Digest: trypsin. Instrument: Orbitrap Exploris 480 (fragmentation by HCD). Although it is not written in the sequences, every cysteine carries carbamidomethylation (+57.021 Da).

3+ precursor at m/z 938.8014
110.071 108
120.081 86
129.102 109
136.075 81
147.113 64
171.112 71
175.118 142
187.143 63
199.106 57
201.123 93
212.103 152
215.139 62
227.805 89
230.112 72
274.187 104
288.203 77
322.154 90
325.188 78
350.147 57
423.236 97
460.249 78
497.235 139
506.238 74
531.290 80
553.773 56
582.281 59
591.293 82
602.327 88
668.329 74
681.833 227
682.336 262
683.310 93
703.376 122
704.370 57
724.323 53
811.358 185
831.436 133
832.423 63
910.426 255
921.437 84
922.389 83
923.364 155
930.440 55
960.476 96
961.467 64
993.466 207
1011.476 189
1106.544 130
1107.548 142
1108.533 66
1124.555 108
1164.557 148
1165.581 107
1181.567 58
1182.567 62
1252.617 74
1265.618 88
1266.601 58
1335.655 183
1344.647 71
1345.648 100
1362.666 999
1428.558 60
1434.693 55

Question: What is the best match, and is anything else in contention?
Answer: SESEHLQVTIGATVPTGFEQTAAGEVR
Reliability: 0.99

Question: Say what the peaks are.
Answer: 175.118 is y1; 274.187 is y2; 460.249 is y4; 531.290 is y5; 602.327 is y6; 703.376 is y7; 831.436 is y8; 960.476 is y9; 1107.548 is y10; 1164.557 is y11; 1265.618 is y12; 1362.666 is y13; 681.833 is y13^2; 683.310 is b6; 811.358 is b7; 910.426 is b8; 1011.476 is b9; 506.238 is b9^2; 1124.555 is b10; 1181.567 is b11; 591.293 is b11^2; 1252.617 is b12; 1344.647 is y13-H2O; 1345.648 is y13-NH3; 993.466 is b9-H2O; 497.235 is b9-H2O^2; 1106.544 is b10-H2O; 553.773 is b10-H2O^2; 582.281 is b11-H2O^2; 1335.655 is b13-H2O; 668.329 is b13-H2O^2; 171.112 is int. IG; 187.143 is int. TI-CO; 199.106 is int. PT; 201.123 is int. VT; 212.103 is int. QT-H2O; 215.139 is int. TI; 230.112 is int. QT; 110.071 is imm H; 120.081 is imm F; 682.336 is y13^2 13C; 1182.567 is b11 13C